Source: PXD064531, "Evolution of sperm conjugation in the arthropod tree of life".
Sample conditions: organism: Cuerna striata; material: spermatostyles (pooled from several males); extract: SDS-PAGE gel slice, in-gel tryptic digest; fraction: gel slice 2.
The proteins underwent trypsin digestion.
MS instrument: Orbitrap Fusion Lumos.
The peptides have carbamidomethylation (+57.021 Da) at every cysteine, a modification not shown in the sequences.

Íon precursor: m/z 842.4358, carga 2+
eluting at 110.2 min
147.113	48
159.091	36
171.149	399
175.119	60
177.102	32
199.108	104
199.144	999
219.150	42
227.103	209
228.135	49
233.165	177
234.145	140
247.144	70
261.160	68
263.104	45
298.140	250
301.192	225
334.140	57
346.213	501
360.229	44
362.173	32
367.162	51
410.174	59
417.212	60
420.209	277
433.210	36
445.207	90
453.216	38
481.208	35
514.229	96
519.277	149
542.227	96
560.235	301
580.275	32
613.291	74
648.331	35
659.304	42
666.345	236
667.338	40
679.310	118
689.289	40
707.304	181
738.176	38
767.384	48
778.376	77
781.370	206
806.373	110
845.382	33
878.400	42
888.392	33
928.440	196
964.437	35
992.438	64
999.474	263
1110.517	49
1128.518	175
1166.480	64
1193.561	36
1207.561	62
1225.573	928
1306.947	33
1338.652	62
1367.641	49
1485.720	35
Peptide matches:
  VVFLPEAFDFVGESK	0.99
Modifications: none
Molecular formula: C81H118N16O23
Monoisotopic mass: 1682.8556 Da
Share of listed intensity explained: 80%
Fragment assignments:
147.113	48 (y1)
159.091	36 (?)
171.149	399 (a2)
175.119	60 (?)
177.102	32 (?)
199.108	104 (int PE-28)
199.144	999 (b2)
219.150	42 (int VF-28)
227.103	209 (int PE)
228.135	49 (?)
233.165	177 (int FL-28)
234.145	140 (y2)
247.144	70 (int VF)
261.160	68 (int FL)
263.104	45 (int FD)
298.140	250 (int PEA)
301.192	225 (?)
334.140	57 (int AFD)
346.213	501 (b3)
360.229	44 (int VFL)
362.173	32 (int DFV)
367.162	51 (?)
410.174	59 (int FDF)
417.212	60 (?)
420.209	277 (y4)
433.210	36 (int FVGE)
445.207	90 (int PEAF)
453.216	38 (?)
481.208	35 (int AFDF)
514.229	96 (?)
519.277	149 (y5)
542.227	96 (?)
560.235	301 (int PEAFD)
580.275	32 (?)
613.291	74 (y11(2+))
648.331	35 (y6-18)
659.304	42 (?)
666.345	236 (y6)
667.338	40 (?)
679.310	118 (?)
689.289	40 (?)
707.304	181 (int PEAFDF)
738.176	38 (?)
767.384	48 (?)
778.376	77 (?)
781.370	206 (y7)
806.373	110 (?)
845.382	33 (?)
878.400	42 (?)
888.392	33 (?)
928.440	196 (y8)
964.437	35 (?)
992.438	64 (?)
999.474	263 (y9)
1110.517	49 (y10-18)
1128.518	175 (y10)
1166.480	64 (?)
1193.561	36 (?)
1207.561	62 (y11-18)
1225.573	928 (y11)
1306.947	33 (?)
1338.652	62 (y12)
1367.641	49 (?)
1485.720	35 (y13)